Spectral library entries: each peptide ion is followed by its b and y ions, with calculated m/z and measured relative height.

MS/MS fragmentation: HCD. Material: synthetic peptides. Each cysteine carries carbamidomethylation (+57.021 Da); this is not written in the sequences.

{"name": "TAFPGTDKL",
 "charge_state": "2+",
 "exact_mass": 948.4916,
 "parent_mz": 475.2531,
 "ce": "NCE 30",
 "ms2": [[630.35, 100, "y6"], [173.09, 42, "b2"], [315.68, 33, "y6++"], [777.41, 29, "y7"], [389.21, 21, "y7++"], [533.29, 13, "y5"], [320.16, 8, "b3"], [260.20, 6, "y2"], [132.10, 3, "y1"], [375.22, 3, "y3"], [476.27, 3, "y4"], [848.45, 3, "y8"]]}

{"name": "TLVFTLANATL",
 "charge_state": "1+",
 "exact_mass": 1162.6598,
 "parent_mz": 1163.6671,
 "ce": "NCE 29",
 "ms2": [[931.52, 100, "b9"], [314.21, 69, "b3"], [562.32, 56, "b5"], [215.14, 55, "b2"], [461.28, 42, "b4"], [675.41, 40, "b6"], [746.44, 40, "b7"], [860.49, 15, "b8"], [602.35, 13, "y6"], [489.27, 9, "y5"], [233.15, 7, "y2"], [418.23, 7, "y4"], [703.40, 7, "y7"], [1032.57, 7, "b10"], [850.47, 6, "y8"], [304.19, 2, "y3"]]}

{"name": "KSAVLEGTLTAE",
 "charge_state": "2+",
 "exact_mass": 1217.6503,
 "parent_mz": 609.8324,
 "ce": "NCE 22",
 "ms2": [[1000.57, 100, "b10"], [219.10, 88, "y2"], [899.52, 69, "b9"], [148.06, 56, "y1"], [1071.60, 49, "b11"], [500.79, 39, "b10++"], [320.15, 38, "y3"], [628.37, 30, "b6"], [499.32, 24, "b5"], [386.24, 23, "b4"], [536.31, 21, "b11++"], [786.44, 19, "b8"], [591.30, 17, "y6"], [833.43, 16, "y8"], [720.34, 15, "y7"], [433.23, 8, "y4"], [450.26, 6, "b9++"], [685.39, 4, "b7"], [393.72, 3, "b8++"], [534.28, 3, "y5"], [216.13, 2, "b2"], [287.17, 2, "b3"], [932.49, 2, "y9"]]}

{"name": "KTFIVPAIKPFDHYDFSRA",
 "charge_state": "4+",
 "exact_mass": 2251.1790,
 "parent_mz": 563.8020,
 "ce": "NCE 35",
 "ms2": [[627.78, 100, "y10++"], [555.28, 82, "y14+++"], [832.41, 76, "y14++"], [480.26, 44, "y4"], [595.28, 41, "y5"], [691.83, 32, "y11++"], [490.30, 29, "b4"], [589.37, 29, "b5"], [758.35, 26, "y6"], [448.21, 21, "y7++"], [895.41, 15, "y7"], [230.15, 12, "b2"], [333.19, 12, "y3"], [748.37, 12, "y12++"], [757.46, 12, "b7"], [881.95, 12, "y15++"], [505.72, 9, "y8++"], [579.25, 9, "y9++"], [588.30, 9, "y15+++"], [783.89, 9, "y13++"], [1254.55, 9, "y10"], [377.22, 6, "b3"], [418.86, 6, "y10+++"], [461.55, 6, "y11+++"], [679.40, 6, "b12++"], [870.54, 6, "b8"], [1010.43, 6, "y8"], [343.72, 3, "b6++"], [498.95, 3, "b13+++"], [522.93, 3, "y13+++"], [938.49, 3, "y16++"]]}

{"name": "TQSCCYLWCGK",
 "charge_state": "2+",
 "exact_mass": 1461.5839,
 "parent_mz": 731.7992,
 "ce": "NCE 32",
 "ms2": [[1233.48, 100, "y9"], [364.16, 86, "y3"], [550.24, 84, "y4"], [230.11, 79, "b2"], [663.33, 38, "y5"], [986.42, 33, "y7"], [826.39, 29, "y6"], [204.13, 28, "y2"], [1146.45, 26, "y8"], [317.15, 11, "b3"], [147.11, 6, "y1"], [573.73, 4, "y8++"], [477.18, 2, "b4"], [800.27, 1, "b6"]]}

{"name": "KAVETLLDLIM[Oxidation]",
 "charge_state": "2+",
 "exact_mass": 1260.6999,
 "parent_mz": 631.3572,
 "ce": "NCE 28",
 "ms2": [[166.05, 100, "y1"], [1096.66, 64, "b10"], [983.58, 56, "b9"], [279.14, 32, "y2"], [870.49, 25, "b8"], [755.47, 12, "b7"], [492.29, 8, "b9++"], [642.38, 8, "b6"], [507.25, 6, "y4"], [435.75, 5, "b8++"], [392.22, 4, "y3"], [529.30, 4, "b5"], [620.33, 4, "y5"], [299.21, 3, "b3"], [428.25, 3, "b4"], [733.42, 2, "y6"], [834.46, 2, "y7"], [548.83, 1, "b10++"]]}

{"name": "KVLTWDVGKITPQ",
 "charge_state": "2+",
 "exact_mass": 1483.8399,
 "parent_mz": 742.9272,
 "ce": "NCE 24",
 "ms2": [[742.45, 100, "y7"], [244.13, 54, "y2"], [147.08, 34, "y1"], [1241.73, 19, "b11"], [345.18, 10, "y3"], [341.25, 5, "b3"], [643.38, 5, "y6"], [842.48, 5, "b7"], [857.47, 5, "y8"], [1043.55, 5, "y9"], [1140.68, 5, "b10"], [1257.68, 5, "y11"], [442.30, 4, "b4"], [621.37, 4, "b11++"], [628.38, 4, "b5"], [1144.60, 4, "y10"], [228.17, 3, "b2"], [1027.59, 2, "b9"], [629.35, 1, "y11++"], [678.88, 1, "y12++"], [1356.75, 1, "y12"]]}

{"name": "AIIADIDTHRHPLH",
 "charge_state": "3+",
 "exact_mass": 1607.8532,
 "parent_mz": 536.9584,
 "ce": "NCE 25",
 "ms2": [[712.87, 100, "y12++"], [656.33, 50, "y11++"], [185.13, 19, "b2"], [620.81, 12, "y10++"], [563.30, 6, "y9++"], [156.08, 4, "y1"], [298.21, 4, "b3"], [449.24, 3, "y7++"], [366.21, 2, "y3"], [769.42, 2, "y13++"]]}

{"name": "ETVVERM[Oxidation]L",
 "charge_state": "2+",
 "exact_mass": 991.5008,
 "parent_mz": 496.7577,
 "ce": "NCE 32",
 "ms2": [[663.35, 100, "y5"], [564.28, 88, "y4"], [762.42, 36, "y6"], [435.24, 24, "y3"], [231.10, 16, "b2"], [332.18, 6, "y5++"], [132.10, 5, "y1"], [330.17, 4, "b3"], [279.14, 3, "y2"], [863.47, 3, "y7"], [714.38, 2, "b6"], [381.71, 1, "y6++"], [861.41, 1, "b7"]]}

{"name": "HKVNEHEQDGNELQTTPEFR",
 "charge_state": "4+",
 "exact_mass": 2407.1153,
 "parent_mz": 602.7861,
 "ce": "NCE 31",
 "ms2": [[709.31, 100, "b12++"], [548.28, 56, "y4"], [644.79, 40, "b11++"], [750.38, 40, "y6"], [878.44, 26, "y7"], [765.85, 22, "b13++"], [649.33, 16, "y5"], [322.19, 14, "y2"], [274.64, 12, "y4++"], [559.25, 12, "b9++"], [473.21, 8, "b12+++"], [587.77, 7, "b10++"], [829.88, 7, "b14++"], [266.16, 5, "b2"], [501.74, 5, "b8++"], [451.23, 4, "y3"], [608.32, 4, "b5"], [646.32, 4, "y11++"], [745.37, 4, "b6"], [437.71, 3, "b7++"], [587.27, 3, "b15+++"], [696.32, 3, "b18+++"], [175.12, 2, "y1"], [373.19, 2, "b6++"], [430.19, 2, "b11+++"], [874.42, 2, "b7"], [1117.50, 2, "b9"], [325.17, 1, "y5++"]]}